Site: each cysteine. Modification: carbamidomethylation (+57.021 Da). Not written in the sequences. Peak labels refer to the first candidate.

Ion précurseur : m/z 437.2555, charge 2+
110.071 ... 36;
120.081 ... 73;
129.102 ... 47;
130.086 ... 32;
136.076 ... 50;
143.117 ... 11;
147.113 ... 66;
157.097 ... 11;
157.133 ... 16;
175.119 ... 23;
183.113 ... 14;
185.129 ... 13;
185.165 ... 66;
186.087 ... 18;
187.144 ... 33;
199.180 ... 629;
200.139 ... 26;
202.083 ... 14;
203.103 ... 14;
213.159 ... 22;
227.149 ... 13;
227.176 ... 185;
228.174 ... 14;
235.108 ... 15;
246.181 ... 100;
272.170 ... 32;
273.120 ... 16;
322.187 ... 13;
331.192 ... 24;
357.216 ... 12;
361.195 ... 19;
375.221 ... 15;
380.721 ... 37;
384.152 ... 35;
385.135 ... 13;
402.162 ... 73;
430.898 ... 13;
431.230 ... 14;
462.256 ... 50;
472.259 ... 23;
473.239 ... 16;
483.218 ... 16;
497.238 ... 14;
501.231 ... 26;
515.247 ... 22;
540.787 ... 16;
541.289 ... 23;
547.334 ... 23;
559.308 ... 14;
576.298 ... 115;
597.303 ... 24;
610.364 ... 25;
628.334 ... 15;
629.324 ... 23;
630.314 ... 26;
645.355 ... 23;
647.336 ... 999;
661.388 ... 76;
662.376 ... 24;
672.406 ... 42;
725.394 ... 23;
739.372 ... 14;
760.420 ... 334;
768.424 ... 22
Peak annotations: y(6) at 647.336 | a(2) at 199.180 | y(7) at 760.420 | b(2) at 227.176 | y(5) at 576.298 | y(2) at 246.181 | internal ANSE at 402.162 | y(1) at 147.113 | y(4) at 462.256 | y(1)-H2O at 129.102 | y(1)-NH3 at 130.086 | y(6)-NH3 at 630.314 | y(6)-H2O at 629.324 | internal AN at 186.087 | internal ANS at 273.120 | internal LA-CO at 157.133 | b(6) at 628.334 | y(3) at 375.221 | internal NS at 202.083 | internal LA at 185.129 | y(3)-H2O at 357.216
Proposed sequence: LLANSEVK [firm, 99%]
PTMs: none | Chemical formula: C38H68N10O13 | Theoretical neutral mass: 872.4967 Da | Precursor error: -0.3 ppm | Backbone bonds with an ion: 7 of 7 | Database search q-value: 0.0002

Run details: The sample was taken from Scophthalmus maximus. The digesting enzyme was trypsin. Tandem mass spectra were obtained on Q Exactive HF by means of HCD fragmentation.